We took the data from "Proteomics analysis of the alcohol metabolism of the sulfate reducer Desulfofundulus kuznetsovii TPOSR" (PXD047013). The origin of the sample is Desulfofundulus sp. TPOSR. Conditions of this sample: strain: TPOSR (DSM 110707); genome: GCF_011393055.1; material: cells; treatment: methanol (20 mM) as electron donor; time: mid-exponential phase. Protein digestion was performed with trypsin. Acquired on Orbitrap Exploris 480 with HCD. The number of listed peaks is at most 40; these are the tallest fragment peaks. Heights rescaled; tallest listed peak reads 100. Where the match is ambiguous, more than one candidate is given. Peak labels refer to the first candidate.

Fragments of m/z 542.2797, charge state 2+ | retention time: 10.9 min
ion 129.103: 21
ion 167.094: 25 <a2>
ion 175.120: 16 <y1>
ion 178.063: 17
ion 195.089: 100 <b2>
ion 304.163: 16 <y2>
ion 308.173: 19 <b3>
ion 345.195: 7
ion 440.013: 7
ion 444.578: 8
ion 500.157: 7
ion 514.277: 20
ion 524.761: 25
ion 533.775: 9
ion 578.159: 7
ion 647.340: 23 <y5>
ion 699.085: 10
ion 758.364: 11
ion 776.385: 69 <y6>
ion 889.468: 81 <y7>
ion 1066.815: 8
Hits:
1. GHIETIEER, 80%
2. GHIETLEER, 15%
The sequence fits with Ile and with Leu.
Neutral mass: 1082.545 Da